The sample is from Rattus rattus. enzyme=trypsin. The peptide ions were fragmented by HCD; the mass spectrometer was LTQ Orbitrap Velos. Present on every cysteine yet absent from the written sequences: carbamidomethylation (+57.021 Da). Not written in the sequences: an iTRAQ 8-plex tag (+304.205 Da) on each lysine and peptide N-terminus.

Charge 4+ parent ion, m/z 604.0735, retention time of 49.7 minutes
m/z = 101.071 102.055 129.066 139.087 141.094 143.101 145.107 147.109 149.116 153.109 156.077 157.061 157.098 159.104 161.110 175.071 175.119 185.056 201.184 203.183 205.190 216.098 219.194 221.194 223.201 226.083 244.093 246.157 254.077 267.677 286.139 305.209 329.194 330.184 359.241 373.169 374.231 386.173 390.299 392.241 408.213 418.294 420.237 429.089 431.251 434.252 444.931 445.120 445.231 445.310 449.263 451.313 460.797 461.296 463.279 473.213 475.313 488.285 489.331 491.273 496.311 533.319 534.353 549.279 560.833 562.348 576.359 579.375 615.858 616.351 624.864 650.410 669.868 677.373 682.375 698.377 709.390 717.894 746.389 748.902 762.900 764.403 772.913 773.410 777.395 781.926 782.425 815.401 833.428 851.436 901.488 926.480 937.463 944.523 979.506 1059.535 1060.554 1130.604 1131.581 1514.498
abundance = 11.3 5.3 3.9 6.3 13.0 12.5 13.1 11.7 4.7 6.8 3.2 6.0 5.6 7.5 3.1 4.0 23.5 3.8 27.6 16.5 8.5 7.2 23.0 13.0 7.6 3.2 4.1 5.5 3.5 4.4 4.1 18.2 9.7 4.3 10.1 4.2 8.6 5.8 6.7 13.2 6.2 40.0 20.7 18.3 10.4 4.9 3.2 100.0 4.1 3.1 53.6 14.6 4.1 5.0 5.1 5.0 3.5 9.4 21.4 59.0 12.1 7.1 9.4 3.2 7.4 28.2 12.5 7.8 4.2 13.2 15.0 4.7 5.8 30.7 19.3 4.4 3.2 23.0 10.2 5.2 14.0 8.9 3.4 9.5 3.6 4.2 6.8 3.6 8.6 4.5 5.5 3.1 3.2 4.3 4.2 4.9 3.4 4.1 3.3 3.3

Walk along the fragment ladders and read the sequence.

For precursor m/z 604.0735 and charge 4+: neutral mass 2412.265 Da.

Stepping through the y ions from the C-terminus, beginning from water plus a proton (19.018):
y1 175.119: +156.101 = R
y2 246.157: +71.038 = A
y3 359.241: +113.084 = L/I
y4 488.285: +129.044 = E
What is left from the last y ion to MH+: 1924.99 = a gap, left open

b ladder from the N-terminus, baseline proton = 1.007:
b1 392.241: +391.234 = S with the terminal +304.21
b2 449.263: +57.022 = G
b3 562.348: +113.085 = L/I
b4 677.373: +115.025 = D
b5 764.403: +87.030 = S
b6 851.436: +87.033 = S
b7 979.506: +128.070 = Q

Across the two ladders, b 979.506 to the complement of y 488.285: 946.49 = a gap, left open

Putting the steps together: SGLDSSQ{946.49}ELAR. This is not a full sequence. L stands for leucine or isoleucine, which have the same mass.

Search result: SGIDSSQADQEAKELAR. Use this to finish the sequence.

- ADQEAK[iTRAQ8plex]: calculated 946.503, observed 946.49
Total: 2412.271 Da calculated, 2412.265 Da from the precursor.

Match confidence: 0.99
Peak assignments: imm. Q = 101.071, imm. E = 102.055, y1 = 175.119, y2 = 246.157, internal GID = 286.139, whole tag = 305.209, y3 = 359.241, internal GIDS = 373.169, y7^3 = 374.231, b1 = 392.241, b2-18 = 431.251, b2 = 449.263, y5^2 = 460.797, y4 = 488.285, y6^2 = 496.311, a3 = 534.353, y7^2 = 560.833, b3 = 562.348, y8-18^2 = 615.858, y8-17^2 = 616.351, y8^2 = 624.864, b4 = 677.373, y9^2 = 682.375, y10-17^2 = 709.390, y10^2 = 717.894, b5-18 = 746.389, b5 = 764.403, y11-18^2 = 772.913, y11-17^2 = 773.410, y11^2 = 781.926, y11^2 iso1 = 782.425, b6-18 = 833.428, b6 = 851.436, y14^2 = 926.480, b7 = 979.506